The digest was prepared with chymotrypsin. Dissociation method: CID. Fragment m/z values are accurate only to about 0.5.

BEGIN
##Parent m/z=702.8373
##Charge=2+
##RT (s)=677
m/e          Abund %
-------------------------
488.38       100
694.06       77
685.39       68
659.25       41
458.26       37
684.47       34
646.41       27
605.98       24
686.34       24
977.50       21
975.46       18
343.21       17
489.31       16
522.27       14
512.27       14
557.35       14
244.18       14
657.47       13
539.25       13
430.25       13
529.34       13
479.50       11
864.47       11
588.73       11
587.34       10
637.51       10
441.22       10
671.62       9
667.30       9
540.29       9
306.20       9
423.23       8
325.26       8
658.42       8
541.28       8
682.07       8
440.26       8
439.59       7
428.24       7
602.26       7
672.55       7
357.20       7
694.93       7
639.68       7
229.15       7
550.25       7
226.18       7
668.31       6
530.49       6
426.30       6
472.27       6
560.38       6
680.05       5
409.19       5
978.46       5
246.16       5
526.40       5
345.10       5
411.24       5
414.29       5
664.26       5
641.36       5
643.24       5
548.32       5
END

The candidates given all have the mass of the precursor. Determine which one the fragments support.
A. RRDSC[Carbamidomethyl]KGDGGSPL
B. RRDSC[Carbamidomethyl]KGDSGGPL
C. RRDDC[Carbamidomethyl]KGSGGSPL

RRDSC[Carbamidomethyl]KGDSGGPL (B).

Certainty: 99%
Explained peaks: y2 (229.15), y4-H2O (325.26), y4 (343.21), b3-NH3 (411.24), b3 (428.24), y5 (430.25), b8²⁺ (488.38), y7 (602.26), b12²⁺ (637.51), b5-H2O (657.47), p-H2O²⁺ (694.06), b8 (975.46), y10 (977.50), y10 isotope (978.46)